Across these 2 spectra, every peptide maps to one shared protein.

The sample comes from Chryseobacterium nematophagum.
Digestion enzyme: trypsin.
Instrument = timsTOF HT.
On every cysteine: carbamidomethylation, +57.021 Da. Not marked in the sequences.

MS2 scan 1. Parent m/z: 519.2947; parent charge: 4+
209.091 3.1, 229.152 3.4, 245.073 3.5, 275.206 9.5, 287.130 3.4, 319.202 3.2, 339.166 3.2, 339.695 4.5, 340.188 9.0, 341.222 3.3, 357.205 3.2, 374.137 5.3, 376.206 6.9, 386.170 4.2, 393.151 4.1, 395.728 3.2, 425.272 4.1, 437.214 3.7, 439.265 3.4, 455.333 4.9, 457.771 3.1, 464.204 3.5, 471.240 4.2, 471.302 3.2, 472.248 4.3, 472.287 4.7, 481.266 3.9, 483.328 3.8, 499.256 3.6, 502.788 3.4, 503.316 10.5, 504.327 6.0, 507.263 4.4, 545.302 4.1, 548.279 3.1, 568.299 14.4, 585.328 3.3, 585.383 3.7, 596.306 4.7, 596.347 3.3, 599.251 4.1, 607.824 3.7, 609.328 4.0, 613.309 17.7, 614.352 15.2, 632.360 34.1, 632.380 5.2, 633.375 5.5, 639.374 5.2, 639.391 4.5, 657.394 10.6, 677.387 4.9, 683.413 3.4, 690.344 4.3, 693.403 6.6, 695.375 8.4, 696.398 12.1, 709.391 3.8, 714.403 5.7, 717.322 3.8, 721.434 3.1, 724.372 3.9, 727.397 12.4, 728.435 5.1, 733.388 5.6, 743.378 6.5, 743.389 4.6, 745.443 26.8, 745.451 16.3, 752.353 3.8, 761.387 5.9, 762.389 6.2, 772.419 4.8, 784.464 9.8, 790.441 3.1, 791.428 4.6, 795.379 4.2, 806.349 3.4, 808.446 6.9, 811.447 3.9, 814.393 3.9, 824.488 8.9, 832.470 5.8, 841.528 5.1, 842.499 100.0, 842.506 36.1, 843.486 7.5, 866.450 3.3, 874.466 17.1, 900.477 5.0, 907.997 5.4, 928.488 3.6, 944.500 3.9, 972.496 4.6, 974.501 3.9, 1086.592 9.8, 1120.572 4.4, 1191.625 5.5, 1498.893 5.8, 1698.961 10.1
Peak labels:
275.206: y2
340.188: PLE internal
503.316: y4
568.299: PLEIN(+0.98) internal
607.824: b12-H2O²⁺
614.352: y5-H2O
632.360: y5
657.394: y12²⁺
721.434: y13²⁺
733.388: a7
743.378: b7-H2O
745.443: y6
761.387: b7
824.488: y7-H2O
842.499: y7
874.466: b8
900.477: b17²⁺
1498.893: y14
1698.961: y16
Best candidate: IFDEAGKLISSAPLEIN(+0.98)KK
How sure: probable, 90%

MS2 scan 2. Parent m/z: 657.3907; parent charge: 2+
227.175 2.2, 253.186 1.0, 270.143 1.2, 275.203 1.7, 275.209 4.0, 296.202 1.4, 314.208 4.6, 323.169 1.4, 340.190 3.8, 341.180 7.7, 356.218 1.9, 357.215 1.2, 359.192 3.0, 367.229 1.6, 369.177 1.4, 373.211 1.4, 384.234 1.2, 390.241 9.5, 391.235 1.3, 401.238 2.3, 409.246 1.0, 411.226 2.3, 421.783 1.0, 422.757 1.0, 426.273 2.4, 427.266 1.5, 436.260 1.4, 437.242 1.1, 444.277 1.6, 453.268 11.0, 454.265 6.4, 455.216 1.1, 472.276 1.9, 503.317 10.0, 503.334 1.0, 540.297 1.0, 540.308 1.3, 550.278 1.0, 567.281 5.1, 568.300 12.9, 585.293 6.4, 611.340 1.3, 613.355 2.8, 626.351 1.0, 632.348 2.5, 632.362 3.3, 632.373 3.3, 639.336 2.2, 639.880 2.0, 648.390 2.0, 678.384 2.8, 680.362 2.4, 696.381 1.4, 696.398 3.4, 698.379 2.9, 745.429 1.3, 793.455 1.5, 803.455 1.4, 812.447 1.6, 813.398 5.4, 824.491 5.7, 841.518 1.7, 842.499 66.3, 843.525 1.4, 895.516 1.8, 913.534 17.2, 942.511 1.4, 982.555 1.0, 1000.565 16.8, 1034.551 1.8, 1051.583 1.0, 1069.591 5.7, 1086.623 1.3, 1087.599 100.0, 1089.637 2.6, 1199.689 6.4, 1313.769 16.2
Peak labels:
227.175: b2
275.209: y2
314.208: b3
356.218: LEI internal
357.215: IN(+0.98)K internal
359.192: ISSA internal
373.211: y3-NH3
401.238: b4
411.226: APLE internal
453.268: PLEI internal
454.265: b5-H2O
472.276: b5
503.317: y4
568.300: PLEIN(+0.98) internal
632.362: y5
824.491: y7-H2O
842.499: y7
913.534: y8
982.555: y9-H2O
1000.565: y9
1069.591: y10-H2O
1087.599: y10
1313.769: precursor
Best candidate: LISSAPLEIN(+0.98)KK
How sure: probable, 90%

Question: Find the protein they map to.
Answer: T9SS C-terminal target domain-containing protein (D1632_17680, A0A3M7L6A9).

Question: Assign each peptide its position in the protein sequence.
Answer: IFDEAGKLISSAPLEINKK (232-250), LISSAPLEINKK (239-250).

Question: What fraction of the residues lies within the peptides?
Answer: Coverage = 19/280 residues = 7%.